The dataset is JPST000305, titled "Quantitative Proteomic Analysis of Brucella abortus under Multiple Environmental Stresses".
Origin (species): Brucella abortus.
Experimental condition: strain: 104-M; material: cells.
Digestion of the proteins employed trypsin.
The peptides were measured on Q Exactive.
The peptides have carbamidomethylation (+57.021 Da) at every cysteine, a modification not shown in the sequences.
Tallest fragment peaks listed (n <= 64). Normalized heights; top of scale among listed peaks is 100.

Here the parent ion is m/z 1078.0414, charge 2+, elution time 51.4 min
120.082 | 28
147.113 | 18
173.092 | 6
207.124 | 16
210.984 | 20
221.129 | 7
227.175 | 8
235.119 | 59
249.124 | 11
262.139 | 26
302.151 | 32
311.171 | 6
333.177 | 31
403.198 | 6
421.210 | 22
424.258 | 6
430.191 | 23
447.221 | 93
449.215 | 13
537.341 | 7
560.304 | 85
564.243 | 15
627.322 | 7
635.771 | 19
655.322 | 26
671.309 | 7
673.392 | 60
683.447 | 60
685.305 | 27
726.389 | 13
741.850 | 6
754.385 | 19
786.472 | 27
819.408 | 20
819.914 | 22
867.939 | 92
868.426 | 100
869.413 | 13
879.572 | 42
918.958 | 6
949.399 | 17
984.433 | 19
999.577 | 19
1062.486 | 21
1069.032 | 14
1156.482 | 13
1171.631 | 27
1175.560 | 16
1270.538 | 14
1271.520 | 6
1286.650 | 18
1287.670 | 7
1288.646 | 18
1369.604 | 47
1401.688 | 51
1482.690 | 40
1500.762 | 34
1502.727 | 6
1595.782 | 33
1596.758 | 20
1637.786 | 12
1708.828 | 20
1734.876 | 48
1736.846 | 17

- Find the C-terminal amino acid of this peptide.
  K (lysine).

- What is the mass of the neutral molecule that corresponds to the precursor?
  2154.068 Da; that is (m/z − 1.00728) times 2.

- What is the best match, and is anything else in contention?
  ATFTPHVDDGDNVIIINADK (0.99)

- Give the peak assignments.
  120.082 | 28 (F immonium)
147.113 | 18 (y1)
173.092 | 6 (b2)
207.124 | 16 (internal PH-CO)
210.984 | 20 (?)
221.129 | 7 (internal TF-CO)
227.175 | 8 (internal II)
235.119 | 59 (internal PH)
249.124 | 11 (internal TF)
262.139 | 26 (y2)
302.151 | 32 (b3-H2O)
311.171 | 6 (?)
333.177 | 31 (y3)
403.198 | 6 (b4-H2O)
421.210 | 22 (b4)
424.258 | 6 (?)
430.191 | 23 (y4-NH3)
447.221 | 93 (y4)
449.215 | 13 (internal PHVD)
537.341 | 7 (?)
560.304 | 85 (y5)
564.243 | 15 (internal PHVDD)
627.322 | 7 (a6)
635.771 | 19 (b12²⁺)
655.322 | 26 (b6)
671.309 | 7 (?)
673.392 | 60 (y6)
683.447 | 60 (?)
685.305 | 27 (b13²⁺)
726.389 | 13 (a7)
741.850 | 6 (b14²⁺)
754.385 | 19 (b7)
786.472 | 27 (y7)
819.408 | 20 (y15²⁺)
819.914 | 22 (y15²⁺+i)
867.939 | 92 (y16²⁺)
868.426 | 100 (?)
869.413 | 13 (b8)
879.572 | 42 (?)
918.958 | 6 (?)
949.399 | 17 (?)
984.433 | 19 (b9)
999.577 | 19 (y9)
1062.486 | 21 (?)
1069.032 | 14 (p-H2O²⁺)
1156.482 | 13 (b11)
1171.631 | 27 (y11)
1175.560 | 16 (?)
1270.538 | 14 (b12)
1271.520 | 6 (?)
1286.650 | 18 (y12)
1287.670 | 7 (?)
1288.646 | 18 (?)
1369.604 | 47 (b13)
1401.688 | 51 (y13)
1482.690 | 40 (b14)
1500.762 | 34 (y14)
1502.727 | 6 (?)
1595.782 | 33 (b15)
1596.758 | 20 (?)
1637.786 | 12 (y15)
1708.828 | 20 (b16)
1734.876 | 48 (y16)
1736.846 | 17 (?)

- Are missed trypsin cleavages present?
  None present.

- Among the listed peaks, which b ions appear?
  b2, b4, b6, b7, b8, b9, b11, b12, b13, b14, b15 and b16.

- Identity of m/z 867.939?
  What appears at m/z 867.939 is y16²⁺, namely the last 16 residues (PHVDDGDNVIIINADK), charge 2+.

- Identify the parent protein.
  Large ribosomal subunit protein uL13 (rplM, Q57DW1), residues 42 to 61.